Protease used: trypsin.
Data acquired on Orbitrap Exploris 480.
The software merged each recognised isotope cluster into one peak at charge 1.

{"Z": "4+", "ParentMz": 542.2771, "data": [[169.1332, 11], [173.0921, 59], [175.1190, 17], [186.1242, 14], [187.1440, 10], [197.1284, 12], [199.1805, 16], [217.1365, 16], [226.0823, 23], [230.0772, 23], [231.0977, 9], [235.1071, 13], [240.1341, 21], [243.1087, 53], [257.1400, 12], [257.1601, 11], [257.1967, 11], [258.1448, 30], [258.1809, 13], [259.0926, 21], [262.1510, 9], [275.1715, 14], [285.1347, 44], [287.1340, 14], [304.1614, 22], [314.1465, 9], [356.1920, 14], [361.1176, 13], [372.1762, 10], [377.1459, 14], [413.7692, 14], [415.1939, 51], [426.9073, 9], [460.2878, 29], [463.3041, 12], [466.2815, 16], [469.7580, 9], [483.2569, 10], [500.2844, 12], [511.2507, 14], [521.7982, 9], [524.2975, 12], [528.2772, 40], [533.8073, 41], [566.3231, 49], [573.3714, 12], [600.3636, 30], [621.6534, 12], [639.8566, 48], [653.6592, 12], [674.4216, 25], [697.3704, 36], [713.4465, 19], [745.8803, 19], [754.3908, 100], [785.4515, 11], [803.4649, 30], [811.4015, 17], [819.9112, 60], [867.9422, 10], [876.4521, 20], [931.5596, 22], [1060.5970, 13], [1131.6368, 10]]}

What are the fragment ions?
{"y2": 275.17, "y3": 460.29, "y4": 573.37, "y5": 674.42, "y6": 803.46, "y7": 931.56, "y7++": 466.28, "y8": 1060.60, "y9": 1131.64, "y9++": 566.32, "y10++": 639.86, "y10+++": 426.91, "y11++": 697.37, "y12++": 754.39, "y13++": 819.91, "y14++": 876.45, "b2": 173.09, "b3": 287.13, "b4": 415.19, "b5": 528.28, "y2-H2O": 257.16, "y2-NH3": 258.14, "y6-H2O": 785.45, "y8-H2O++": 521.80, "y12-NH3++": 745.88, "y13-NH3++": 811.40, "y14-NH3++": 867.94, "b5-NH3": 511.25, "a5": 500.28, "int ND": 230.08, "int ET": 231.10, "int NQ": 243.11, "int ANQ": 314.15, "int NQL": 356.19, "int MND": 361.12, "int NDF": 377.15}

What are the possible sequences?
TANQLMNDFAEKETLK(+57.02)QK
Assignment confidence: fairly confident, 90%